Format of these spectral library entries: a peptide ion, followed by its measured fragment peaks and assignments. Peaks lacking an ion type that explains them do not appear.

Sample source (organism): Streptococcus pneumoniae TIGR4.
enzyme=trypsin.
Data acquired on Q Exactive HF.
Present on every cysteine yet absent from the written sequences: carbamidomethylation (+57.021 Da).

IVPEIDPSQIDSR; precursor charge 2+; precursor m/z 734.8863
175.119	4	y1
185.165	17	a2
199.107	36	PE-CO internal
213.158	4	b2
227.103	72	PE internal
262.151	38	y2
313.152	3	PSQ internal
377.174	5	y3
401.701	4	y7++
455.212	26	PEID internal
541.260	5	PSQID internal
628.801	5	y11++
705.344	5	y6
784.391	3	y7-H2O
785.373	2	y7-NH3
802.406	100	y7
917.431	22	y8
1030.527	21	y9
1159.559	8	y10
1256.608	11	y11
Confidence in the match: almost certain

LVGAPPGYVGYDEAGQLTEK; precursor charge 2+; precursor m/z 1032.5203
147.112	28	y1
185.164	63	a2
213.159	43	b2
258.146	33	y2-H2O
270.181	88	b3
276.156	23	y2
318.143	30	PGY internal
377.202	49	y3
746.393	33	y7
862.406	100	y16++
1210.552	73	y11
1309.622	37	y12
1626.762	31	y15
1723.815	58	y16
Confidence in the match: almost certain

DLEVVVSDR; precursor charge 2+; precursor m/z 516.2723
72.082	12	immonium V
86.097	15	immonium L/I
102.055	7	immonium E
175.119	25	y1
201.123	100	a2
229.118	40	b2
358.159	28	b3
360.151	5	y3-NH3
377.176	11	y3
457.233	3	b4
476.245	26	y4
575.314	43	y5
674.385	20	y6
803.424	9	y7
Confidence in the match: almost certain

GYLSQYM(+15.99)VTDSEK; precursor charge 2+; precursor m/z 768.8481
129.102	6	y1-H2O
130.086	6	y1-NH3
136.074	64	immonium Y
147.113	11	y1
173.128	5	LS-CO internal
183.112	4	LS-H2O internal
193.097	100	a2
201.124	14	LS internal
216.097	16	SQ internal
221.092	61	b2
258.143	6	y2-H2O
276.152	4	y2
304.117	3	TDS internal
311.106	7	YM(+15.99) internal
329.182	5	LSQ internal
334.178	13	b3
363.188	24	y3
379.160	7	SQY internal
403.195	5	b4-H2O
410.174	3	YM(+15.99)V internal
421.209	6	b4
460.201	3	y4-H2O
478.215	16	y4
526.195	6	SQYM(+15.99) internal
549.736	5	y9-H2O++
561.251	9	y5-H2O
579.261	44	y5
825.366	20	y7
924.427	32	y8-CH4SO
988.426	23	y8
1116.499	4	y9
1139.525	28	y10-CH4SO
Confidence in the match: almost certain

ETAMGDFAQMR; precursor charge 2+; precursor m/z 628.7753
101.071	12	immonium Q
102.055	6	a1
104.053	32	immonium M
112.088	7	immonium R-NH3
120.081	36	immonium F
203.102	16	a2
213.087	42	b2-H2O
231.098	11	b2
284.123	38	b3-H2O
289.130	7	y2-NH3
302.136	16	b3
304.096	10	MGD internal
306.157	9	y2
347.171	12	FAQ internal
434.218	12	y3
505.251	23	y4
652.324	71	y5
767.342	23	y6
824.371	100	y7
955.415	27	y8
1026.448	13	y9
1027.449	14	y9 M+1
Confidence in the match: almost certain